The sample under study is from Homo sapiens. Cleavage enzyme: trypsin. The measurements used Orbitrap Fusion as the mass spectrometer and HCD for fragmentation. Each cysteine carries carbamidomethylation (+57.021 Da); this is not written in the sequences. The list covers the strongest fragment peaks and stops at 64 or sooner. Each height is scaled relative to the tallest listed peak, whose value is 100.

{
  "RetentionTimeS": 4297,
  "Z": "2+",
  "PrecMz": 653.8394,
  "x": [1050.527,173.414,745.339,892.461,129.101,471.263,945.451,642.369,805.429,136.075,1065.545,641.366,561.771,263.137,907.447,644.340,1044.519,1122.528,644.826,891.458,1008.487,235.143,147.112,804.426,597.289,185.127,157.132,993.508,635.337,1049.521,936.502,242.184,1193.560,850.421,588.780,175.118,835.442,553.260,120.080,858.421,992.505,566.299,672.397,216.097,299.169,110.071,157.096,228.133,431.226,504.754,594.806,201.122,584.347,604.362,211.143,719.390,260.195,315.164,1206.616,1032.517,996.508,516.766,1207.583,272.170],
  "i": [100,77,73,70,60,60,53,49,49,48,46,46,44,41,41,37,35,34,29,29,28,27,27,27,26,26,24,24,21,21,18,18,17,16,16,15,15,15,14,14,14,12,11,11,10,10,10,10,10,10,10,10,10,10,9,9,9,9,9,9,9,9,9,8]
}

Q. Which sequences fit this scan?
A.
  IANTGMDTDKIK - 0.99

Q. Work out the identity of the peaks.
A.
y1-H2O: 129.101
y1: 147.112
a2: 157.132
b2: 185.127
y2-H2O: 242.184
y2: 260.195
b3: 299.169
y9²⁺: 504.754
y10-NH3²⁺: 553.260
y10²⁺: 561.771
y11-NH3²⁺: 588.780
y11²⁺: 597.289
y5: 604.362
precursor-H2O²⁺: 644.826
y6: 719.390
y7: 850.421
y8: 907.447
y9: 1008.487
y10: 1122.528
y11: 1193.560

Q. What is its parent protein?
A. T-complex protein 1 subunit beta (CCT2, P78371), residues 239 to 250.

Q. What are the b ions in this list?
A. b2 and b3.